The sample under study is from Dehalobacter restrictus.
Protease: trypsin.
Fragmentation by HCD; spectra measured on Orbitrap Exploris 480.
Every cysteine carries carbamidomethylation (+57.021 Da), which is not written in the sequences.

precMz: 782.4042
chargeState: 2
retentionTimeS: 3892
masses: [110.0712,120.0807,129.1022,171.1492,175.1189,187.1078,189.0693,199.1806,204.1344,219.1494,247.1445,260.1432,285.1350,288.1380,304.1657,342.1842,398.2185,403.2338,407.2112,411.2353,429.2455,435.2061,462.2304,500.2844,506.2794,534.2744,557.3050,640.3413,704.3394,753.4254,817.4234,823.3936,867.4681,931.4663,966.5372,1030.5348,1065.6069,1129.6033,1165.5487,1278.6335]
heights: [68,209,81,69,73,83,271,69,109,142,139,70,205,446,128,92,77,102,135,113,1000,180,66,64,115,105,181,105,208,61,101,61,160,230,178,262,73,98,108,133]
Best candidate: MGVFVVNIM(+15.99)GAPGAGK
ID confidence: 99%
Could also be: -
PTMs: oxidation on M9; Chemical formula: C69H114N18O19S2; Calculated monoisotopic mass: 1562.7949 Da; Explained intensity: 82%; Bonds covered: 11 of 15; Source protein: Hydrogenase nickel incorporation protein HypB (hypB, A0A857DIQ1); Location: 30-45; Taxon: Dehalobacter restrictus
Identified fragments: 120.0807 immonium F; 129.1022 y1-H2O; 187.1078 y2-NH3; 189.0693 b2; 204.1344 y2; 219.1494 VF-CO internal; 247.1445 VF internal; 260.1432 a3; 288.1380 b3; 304.1657 GVF internal; 403.2338 GVFV internal; 407.2112 a4; 429.2455 y5; 435.2061 b4; 500.2844 y6; 506.2794 a5; 534.2744 b5; 557.3050 y7; 640.3413 y8-CH4SO; 704.3394 y8; 753.4254 y9-CH4SO; 817.4234 y9; 867.4681 y10-CH4SO; 931.4663 y10; 966.5372 y11-CH4SO; 1030.5348 y11; 1065.6069 y12-CH4SO; 1129.6033 y12
Probably mixed in: FHLNLDFVDASER, 2+, precursor 781.88. Ions: 175.1189 y1; 285.1350 b2; 398.2185 b3; 462.2304 y4; 823.3936 y7; 1165.5487 y10; 1278.6335 y11